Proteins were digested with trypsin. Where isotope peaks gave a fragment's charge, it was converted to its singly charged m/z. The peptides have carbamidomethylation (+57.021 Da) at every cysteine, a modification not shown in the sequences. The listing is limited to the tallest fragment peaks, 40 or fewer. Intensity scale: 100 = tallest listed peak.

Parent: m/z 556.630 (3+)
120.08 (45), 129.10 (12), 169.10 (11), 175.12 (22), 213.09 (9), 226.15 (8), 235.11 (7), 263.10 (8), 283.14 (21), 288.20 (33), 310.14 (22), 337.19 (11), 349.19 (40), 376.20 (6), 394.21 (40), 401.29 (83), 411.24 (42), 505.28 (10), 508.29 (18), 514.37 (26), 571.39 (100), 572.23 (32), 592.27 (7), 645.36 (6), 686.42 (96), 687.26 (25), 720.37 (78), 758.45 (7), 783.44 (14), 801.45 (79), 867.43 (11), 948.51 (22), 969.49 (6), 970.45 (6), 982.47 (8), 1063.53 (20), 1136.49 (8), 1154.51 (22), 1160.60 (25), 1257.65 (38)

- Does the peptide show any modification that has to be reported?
  No reportable modification.

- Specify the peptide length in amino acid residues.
  Peptide length = 15 residues.

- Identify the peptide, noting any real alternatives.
  KPGQPPDFDDGLILR
Confidence in the match: confident

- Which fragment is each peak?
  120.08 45 immonium F
129.10 12 ?
169.10 11 ?
175.12 22 y1
213.09 9 internal PD
226.15 8 b2
235.11 7 internal DF-CO
263.10 8 internal DF
283.14 21 internal PGQ
288.20 33 y2
310.14 22 internal PPD
337.19 11 ?
349.19 40 ?
376.20 6 ?
394.21 40 b4-NH3
401.29 83 y3
411.24 42 b4
505.28 10 ?
508.29 18 b5
514.37 26 y4
571.39 100 y5
572.23 32 internal PPDFD
592.27 7 internal PGQPPD
645.36 6 ?
686.42 96 y6
687.26 25 internal PPDFDD
720.37 78 b7
758.45 7 ?
783.44 14 y7-H2O
801.45 79 y7
867.43 11 b8
948.51 22 y8
969.49 6 ?
970.45 6 ?
982.47 8 b9
1063.53 20 y9
1136.49 8 ?
1154.51 22 b11
1160.60 25 y10
1257.65 38 y11

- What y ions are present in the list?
  y1, y2, y3, y4, y5, y6, y7, y8, y9, y10 and y11.

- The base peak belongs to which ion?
  That peak, m/z 571.39, is y5: the last 5 residues (GLILR), charge 1+.